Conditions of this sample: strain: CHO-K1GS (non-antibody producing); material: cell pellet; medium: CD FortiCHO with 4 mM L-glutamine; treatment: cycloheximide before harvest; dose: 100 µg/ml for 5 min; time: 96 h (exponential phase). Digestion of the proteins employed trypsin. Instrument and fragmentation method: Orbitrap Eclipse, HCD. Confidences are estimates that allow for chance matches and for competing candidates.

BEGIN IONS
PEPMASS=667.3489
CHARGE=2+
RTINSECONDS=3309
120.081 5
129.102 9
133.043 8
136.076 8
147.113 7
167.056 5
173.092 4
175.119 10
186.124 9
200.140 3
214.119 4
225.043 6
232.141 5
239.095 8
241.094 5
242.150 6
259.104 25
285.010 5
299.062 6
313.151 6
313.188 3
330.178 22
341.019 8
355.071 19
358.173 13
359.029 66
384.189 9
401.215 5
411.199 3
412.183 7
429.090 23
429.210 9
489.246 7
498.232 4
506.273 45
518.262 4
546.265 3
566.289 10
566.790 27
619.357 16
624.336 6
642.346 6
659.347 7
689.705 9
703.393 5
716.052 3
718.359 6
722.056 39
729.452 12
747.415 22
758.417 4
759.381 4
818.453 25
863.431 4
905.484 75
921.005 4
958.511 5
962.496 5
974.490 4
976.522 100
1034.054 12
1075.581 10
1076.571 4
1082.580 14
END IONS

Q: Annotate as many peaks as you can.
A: 976.522: y9; 905.484: y8; 506.273: y4; 259.104: b3; 818.453: y7; 747.415: y6; 330.178: a4; 619.357: y5; 358.173: b4; 1075.581: y10; 175.119: y1; 429.210: b5; 186.124: NV-CO internal; 412.183: b5-NH3; 489.246: y4-NH3; 242.150: QL internal; 958.511: y9-H2O; 401.215: y7-NH3^2; 241.094: b3-H2O; 120.081: immonium F; 214.119: NV internal; 498.232: b6-H2O; 313.188: AQL internal; 411.199: b5-H2O

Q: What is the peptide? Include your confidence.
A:
1. GSNVASAQLPSFR (near certain, 99%)

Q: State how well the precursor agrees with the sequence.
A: Since the calculated m/z is 667.3466, the error works out to +3.5 ppm.

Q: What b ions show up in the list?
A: b3, b4 and b5.